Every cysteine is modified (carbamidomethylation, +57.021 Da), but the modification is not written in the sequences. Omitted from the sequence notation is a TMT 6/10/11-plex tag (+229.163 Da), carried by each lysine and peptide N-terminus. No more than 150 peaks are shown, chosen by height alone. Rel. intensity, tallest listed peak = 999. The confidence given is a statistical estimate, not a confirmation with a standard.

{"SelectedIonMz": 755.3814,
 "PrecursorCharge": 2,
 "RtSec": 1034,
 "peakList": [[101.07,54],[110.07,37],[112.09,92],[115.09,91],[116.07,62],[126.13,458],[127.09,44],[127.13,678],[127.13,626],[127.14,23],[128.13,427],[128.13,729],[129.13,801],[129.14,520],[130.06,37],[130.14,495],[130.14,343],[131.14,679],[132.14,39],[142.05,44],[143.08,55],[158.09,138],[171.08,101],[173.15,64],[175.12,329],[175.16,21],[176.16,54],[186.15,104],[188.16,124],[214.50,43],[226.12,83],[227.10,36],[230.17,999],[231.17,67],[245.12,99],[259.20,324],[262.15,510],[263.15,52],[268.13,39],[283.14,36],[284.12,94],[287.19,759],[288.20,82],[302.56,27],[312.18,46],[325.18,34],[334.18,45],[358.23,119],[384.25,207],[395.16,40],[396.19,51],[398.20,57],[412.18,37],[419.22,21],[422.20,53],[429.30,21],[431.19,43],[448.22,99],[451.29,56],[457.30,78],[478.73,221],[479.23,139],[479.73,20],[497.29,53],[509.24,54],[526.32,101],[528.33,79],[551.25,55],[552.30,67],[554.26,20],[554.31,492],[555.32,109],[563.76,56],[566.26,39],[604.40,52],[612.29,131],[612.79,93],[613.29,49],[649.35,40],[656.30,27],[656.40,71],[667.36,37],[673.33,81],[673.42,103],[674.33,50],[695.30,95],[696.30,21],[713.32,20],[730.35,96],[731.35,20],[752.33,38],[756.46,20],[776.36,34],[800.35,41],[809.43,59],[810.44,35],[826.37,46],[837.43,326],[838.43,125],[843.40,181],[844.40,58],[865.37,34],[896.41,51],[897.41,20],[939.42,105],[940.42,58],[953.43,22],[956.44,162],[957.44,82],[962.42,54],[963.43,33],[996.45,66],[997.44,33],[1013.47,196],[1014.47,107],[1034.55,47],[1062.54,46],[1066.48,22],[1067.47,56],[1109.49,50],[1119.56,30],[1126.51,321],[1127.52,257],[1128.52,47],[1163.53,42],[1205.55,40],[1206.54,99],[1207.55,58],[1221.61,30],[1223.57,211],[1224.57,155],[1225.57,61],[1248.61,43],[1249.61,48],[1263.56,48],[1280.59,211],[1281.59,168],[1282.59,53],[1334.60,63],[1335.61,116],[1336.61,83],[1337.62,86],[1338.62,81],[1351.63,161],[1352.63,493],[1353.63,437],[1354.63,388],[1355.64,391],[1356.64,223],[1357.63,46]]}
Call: GPP[Oxidation]GP[Oxidation]P[Oxidation]GPQGESR (prob. 90%)
Chemical formula: C60[13C]4H101N18[15N]O23 | Calculated mass: 1508.7422 Da | Mass error: +4.0 ppm | Bonds covered: 11 of 12 | Protein match: Collagen alpha-1(XII) chain (Col12a1, Q60847) | Species: Mus musculus
Fragment matches: 230.17 = whole tag, 129.13 = reporter ion, 287.19 = b1, 128.13 = reporter ion, 131.14 = reporter ion, 127.13 = reporter ion, 127.13 = reporter ion, 129.14 = reporter ion, 262.15 = y2, 130.14 = reporter ion, 554.31 = b4, 126.13 = reporter ion, 128.13 = reporter ion, 130.14 = reporter ion, 175.12 = y1, 837.43 = b7, 259.20 = a1, 1126.51 = y11, 1127.52 = y11 M+1, 478.73 = y9^2, 1223.57 = y12, 384.25 = b2, 1013.47 = y10, 843.40 = y8, 956.44 = y9, 1224.57 = y12 M+1, 479.23 = y9^2 M+1, 158.09 = y1-17, 612.29 = y12^2, 838.43 = b7 M+1, 555.32 = b4 M+1, 1014.47 = y10 M+1, 939.42 = y9-17, 526.32 = a4, 171.08 = int P[Oxidation]G, 245.12 = y2-17, 448.22 = y4, 1206.54 = y12-17, 730.35 = y7, 284.12 = int P[Oxidation]GP[Oxidation], 612.79 = y12^2 M+1, 112.09 = immonium R-17, 226.12 = int PQ, 957.44 = y9 M+1, 288.20 = b1 M+1, 673.33 = y6, 231.17 = whole tag M+1, 996.45 = y10-17, 1225.57 = y12 M+2, 809.43 = a7, 844.40 = y8 M+1, 940.42 = y9-17 M+1, 1207.55 = y12-17 M+1, 563.76 = y11^2, 143.08 = int P[Oxidation]G-28, 551.25 = int PP[Oxidation]GP[Oxidation]P[Oxidation]G, 509.24 = int P[Oxidation]P[Oxidation]GPQ, 101.07 = immonium Q, 497.29 = b3, 422.20 = y8^2, 263.15 = y2 M+1, 396.19 = int P[Oxidation]GPQ, 674.33 = y6 M+1, 1109.49 = y11-17, 613.29 = y12^2 M+2, 1249.61 = b11 M+1, 1128.52 = y11 M+2, 1034.55 = a9, 826.37 = y8-17, 1062.54 = b9, 431.19 = y4-17, 1248.61 = b11, 649.35 = b5-18, 1205.55 = y12-18, 268.13 = int PP[Oxidation]G, 132.14 = reporter ion M+1, 566.26 = int P[Oxidation]P[Oxidation]GPQG, 667.36 = b5, 412.18 = int PQGE, 283.14 = int GPQ, 227.10 = int P[Oxidation]P[Oxidation], 810.44 = a7 M+1, 997.44 = y10-17 M+1, 1119.56 = b10, 656.30 = y6-17, 127.14 = reporter ion, 713.32 = y7-17, 479.73 = y9^2 M+2, 731.35 = y7 M+1

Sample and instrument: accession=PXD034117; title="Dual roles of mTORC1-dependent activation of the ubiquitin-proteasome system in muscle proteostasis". The sample is from Mus musculus. Conditions of this sample: material: skeletal muscle. The sample was digested using trypsin. MS/MS acquired on Q Exactive HF.